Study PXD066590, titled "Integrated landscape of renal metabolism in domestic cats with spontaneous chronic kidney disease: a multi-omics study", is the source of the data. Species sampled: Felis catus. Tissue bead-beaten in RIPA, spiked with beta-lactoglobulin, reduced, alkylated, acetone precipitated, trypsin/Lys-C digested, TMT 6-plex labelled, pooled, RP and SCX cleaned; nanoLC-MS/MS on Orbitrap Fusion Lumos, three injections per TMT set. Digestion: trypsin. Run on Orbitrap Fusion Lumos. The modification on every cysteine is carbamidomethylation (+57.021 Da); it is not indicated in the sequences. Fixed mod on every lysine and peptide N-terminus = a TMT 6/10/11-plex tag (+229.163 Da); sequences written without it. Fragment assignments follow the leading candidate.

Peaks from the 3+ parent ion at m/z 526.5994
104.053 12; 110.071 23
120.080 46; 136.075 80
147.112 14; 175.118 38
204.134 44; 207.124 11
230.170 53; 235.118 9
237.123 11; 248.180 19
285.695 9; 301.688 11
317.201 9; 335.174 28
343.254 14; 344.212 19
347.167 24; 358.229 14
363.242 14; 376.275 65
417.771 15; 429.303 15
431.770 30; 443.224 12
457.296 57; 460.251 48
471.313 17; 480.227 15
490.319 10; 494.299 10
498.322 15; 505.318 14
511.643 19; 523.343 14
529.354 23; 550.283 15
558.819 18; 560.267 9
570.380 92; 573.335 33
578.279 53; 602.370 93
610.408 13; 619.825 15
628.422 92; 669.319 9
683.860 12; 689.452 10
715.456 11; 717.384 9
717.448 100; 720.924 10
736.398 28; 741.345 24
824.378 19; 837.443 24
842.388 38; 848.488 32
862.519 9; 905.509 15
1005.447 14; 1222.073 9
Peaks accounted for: y1 (175.12); y3 (347.17); y4 (460.25); y5 (573.34); y6 (736.40); y7 (837.44); b1 (317.20); b3 (578.28); b4 (741.35); b5 (842.39); b6 (1005.45); y4-NH3 (443.22); b3-H2O (560.27); b5-H2O (824.38); a3 (550.28); imm Y (136.08); cleaved tag (230.17)
Candidate peptides:
1. SCTYTYLLGDR - secure
Modifications: only the fixed ones
Formula: C66[13C]4H109N16[15N]O22S
Cleavages seen: 8 of 10
Neutral mass: 1576.776 Da
Residues the ladder does not order: C2-T3, G9-D10